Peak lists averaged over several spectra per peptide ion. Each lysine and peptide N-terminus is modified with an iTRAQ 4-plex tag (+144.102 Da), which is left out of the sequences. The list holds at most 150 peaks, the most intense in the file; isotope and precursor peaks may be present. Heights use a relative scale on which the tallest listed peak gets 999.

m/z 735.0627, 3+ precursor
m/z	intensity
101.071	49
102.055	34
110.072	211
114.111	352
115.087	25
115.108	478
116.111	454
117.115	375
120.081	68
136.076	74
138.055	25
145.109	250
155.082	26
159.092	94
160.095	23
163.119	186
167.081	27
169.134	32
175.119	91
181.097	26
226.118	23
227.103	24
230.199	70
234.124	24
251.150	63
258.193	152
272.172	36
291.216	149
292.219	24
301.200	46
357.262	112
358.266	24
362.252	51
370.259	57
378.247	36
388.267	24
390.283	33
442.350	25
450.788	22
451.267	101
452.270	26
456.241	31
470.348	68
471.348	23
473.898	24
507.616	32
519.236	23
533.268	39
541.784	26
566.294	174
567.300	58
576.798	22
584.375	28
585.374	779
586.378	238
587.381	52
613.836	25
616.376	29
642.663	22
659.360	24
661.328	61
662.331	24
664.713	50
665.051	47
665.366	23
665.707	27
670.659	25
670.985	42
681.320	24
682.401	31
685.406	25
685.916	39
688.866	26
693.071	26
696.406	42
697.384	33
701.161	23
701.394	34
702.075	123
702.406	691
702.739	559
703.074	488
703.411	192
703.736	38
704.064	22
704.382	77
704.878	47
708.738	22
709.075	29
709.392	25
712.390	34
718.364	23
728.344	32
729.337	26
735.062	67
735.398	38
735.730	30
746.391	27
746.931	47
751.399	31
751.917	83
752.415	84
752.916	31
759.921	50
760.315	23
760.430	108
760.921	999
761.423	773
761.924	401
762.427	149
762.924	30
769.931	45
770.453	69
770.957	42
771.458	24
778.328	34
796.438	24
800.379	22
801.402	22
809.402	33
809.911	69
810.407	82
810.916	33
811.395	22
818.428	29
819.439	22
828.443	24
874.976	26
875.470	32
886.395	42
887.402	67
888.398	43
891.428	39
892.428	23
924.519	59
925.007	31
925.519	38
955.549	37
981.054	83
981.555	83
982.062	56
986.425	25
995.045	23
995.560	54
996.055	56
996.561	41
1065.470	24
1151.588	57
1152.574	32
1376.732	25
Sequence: LVLDPKS[Phospho]KEDDRYL
ID confidence: very high, 99%
Formula: C87[13C]9H160N22[15N]3O31P
Backbone bonds with an ion: 8 of 13
Source protein: Osteopontin (Spp1, P10923)
Protein's organism: Mus musculus
Interpreted peaks:
immonium E	102.06
reporter ion	114.11
reporter ion	115.11
reporter ion	116.11
reporter ion	117.12
immonium Y	136.08
cleaved tag	145.11
a1	230.20
b1	258.19
b2	357.26
b2 13C	358.27
PK internal	370.26
a3	442.35
y3	451.27
y3 13C	452.27
b3	470.35
b3 13C	471.35
y7-17^2	533.27
y7^2	541.78
y4	566.29
y4 13C	567.30
b4	585.37
b4 13C	586.38
b4 13C2	587.38
y5	681.32
prec-98^3	702.41
prec-98^3 13C	702.74
prec-98^3 13C2	703.07
prec-98^3 13C3	703.41
y9-98^2	712.39
prec^3	735.06
prec^3 13C	735.40
prec^3 13C2	735.73
y10-98^2	760.92
y10-98^2 13C	761.42
y10-98^2 13C2	761.92
y10-98^2 13C3	762.43
b10-98^2	770.45
b10-98^2 13C	770.96
b10-98^2 13C2	771.46
y10-17^2	801.40
y10^2	809.91
y10^2 13C	810.41
y10^2 13C2	810.92
y11-98^2	818.43
y12-98^2	874.98
y12-98^2 13C	875.47
y8-98	1151.59
y8-98 13C	1152.57

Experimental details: Taxon: Mus musculus. Acquired with HCD fragmentation.